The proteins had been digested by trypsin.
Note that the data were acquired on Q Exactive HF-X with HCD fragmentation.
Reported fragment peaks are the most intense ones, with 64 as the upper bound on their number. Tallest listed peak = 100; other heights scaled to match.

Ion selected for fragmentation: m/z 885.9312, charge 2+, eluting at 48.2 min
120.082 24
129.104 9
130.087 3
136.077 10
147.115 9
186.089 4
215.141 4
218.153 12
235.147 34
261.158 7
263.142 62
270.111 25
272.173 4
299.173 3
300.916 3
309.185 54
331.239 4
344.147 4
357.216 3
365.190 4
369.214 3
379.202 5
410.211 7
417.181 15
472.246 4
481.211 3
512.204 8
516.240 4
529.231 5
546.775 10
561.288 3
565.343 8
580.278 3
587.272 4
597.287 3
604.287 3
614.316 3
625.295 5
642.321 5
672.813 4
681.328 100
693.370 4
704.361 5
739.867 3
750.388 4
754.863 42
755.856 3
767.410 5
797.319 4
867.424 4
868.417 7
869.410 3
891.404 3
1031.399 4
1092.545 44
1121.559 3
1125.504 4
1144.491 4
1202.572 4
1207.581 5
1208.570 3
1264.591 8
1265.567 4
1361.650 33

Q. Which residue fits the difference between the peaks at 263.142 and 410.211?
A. Peak-to-peak difference 147.069; matches phenylalanine (F), residue mass 147.068.

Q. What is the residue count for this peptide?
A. The peptide has 16 residues.

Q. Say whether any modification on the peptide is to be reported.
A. The answer is no.

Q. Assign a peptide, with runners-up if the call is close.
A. VYFPGDPNNSDYALAK (99%)

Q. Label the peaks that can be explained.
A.
- 120.082: immonium F
- 129.104: y1-H2O
- 130.087: y1-NH3
- 136.077: immonium Y
- 147.115: y1
- 218.153: y2
- 235.147: a2
- 263.142: b2
- 270.111: internal PGD
- 331.239: y3
- 410.211: b3
- 417.181: internal FPGD
- 481.211: internal PGDPN
- 546.775: y10++
- 565.343: y5
- 604.287: y11++
- 672.813: y13-NH3++
- 681.328: y13++
- 754.863: y14++
- 767.410: y7
- 1092.545: y10
- 1207.581: y11
- 1264.591: y12
- 1361.650: y13

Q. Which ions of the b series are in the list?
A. b2 and b3.

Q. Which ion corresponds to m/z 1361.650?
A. m/z 1361.650 is identified as y13, representing the last 13 residues (PGDPNNSDYALAK), charge 1+.

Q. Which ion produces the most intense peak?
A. The peak at m/z 681.328 comes from y13++, that is, the last 13 residues (PGDPNNSDYALAK), charge 2+.